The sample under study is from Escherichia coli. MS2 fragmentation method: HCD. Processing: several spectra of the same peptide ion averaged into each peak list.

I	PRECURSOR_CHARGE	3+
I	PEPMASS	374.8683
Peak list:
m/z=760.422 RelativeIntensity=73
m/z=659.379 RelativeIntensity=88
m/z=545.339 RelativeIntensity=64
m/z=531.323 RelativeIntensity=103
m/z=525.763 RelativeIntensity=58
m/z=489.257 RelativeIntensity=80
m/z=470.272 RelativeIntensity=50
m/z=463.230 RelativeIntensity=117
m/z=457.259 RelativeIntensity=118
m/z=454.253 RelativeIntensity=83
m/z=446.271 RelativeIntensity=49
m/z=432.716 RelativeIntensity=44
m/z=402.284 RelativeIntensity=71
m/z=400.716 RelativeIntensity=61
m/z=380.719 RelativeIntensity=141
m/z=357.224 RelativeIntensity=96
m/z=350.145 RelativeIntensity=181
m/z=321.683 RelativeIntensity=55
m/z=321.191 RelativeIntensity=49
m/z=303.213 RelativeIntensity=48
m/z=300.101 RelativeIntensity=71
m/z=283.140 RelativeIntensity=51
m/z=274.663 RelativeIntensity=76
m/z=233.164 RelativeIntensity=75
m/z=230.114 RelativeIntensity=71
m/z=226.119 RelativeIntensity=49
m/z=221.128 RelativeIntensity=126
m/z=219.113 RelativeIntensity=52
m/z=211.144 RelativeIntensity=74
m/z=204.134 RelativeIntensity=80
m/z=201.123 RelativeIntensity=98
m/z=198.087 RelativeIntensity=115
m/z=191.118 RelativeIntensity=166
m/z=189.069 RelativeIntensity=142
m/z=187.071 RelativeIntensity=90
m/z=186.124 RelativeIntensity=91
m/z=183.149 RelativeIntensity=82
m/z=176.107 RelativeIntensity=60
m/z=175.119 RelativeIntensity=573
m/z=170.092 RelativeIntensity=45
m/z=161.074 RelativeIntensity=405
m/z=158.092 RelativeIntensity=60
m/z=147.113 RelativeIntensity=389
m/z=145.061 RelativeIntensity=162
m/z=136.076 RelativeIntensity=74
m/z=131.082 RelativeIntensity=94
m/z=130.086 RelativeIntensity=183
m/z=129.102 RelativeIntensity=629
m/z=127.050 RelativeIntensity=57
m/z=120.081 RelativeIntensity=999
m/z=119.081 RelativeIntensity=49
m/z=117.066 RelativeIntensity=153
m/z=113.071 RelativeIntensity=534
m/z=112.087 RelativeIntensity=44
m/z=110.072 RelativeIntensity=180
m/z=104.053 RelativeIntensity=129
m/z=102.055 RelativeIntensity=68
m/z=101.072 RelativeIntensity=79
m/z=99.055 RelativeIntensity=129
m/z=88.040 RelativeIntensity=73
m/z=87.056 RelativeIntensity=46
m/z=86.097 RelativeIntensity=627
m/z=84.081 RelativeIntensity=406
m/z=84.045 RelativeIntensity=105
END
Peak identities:
- 84.05: imm E-H2O
- 84.08: imm K-NH3
- 101.07: imm Q
- 102.06: imm E
- 112.09: imm R-NH3
- 117.07: a2
- 120.08: imm F
- 127.05: b2-H2O
- 145.06: b2
- 158.09: y1-NH3
- 175.12: y1
- 198.09: b3-H2O
- 303.21: y2
- 321.19: y5-H2O++
- 321.68: y5-NH3++
- 380.72: y6++
- 402.28: y3
- 454.25: y7++
- 531.32: y4
- 659.38: y5
Best candidate: GSAFTQEVKR (99%)
Matched intensity: 36%
Taxon: Escherichia coli
Residues the ladder does not order: G1-S2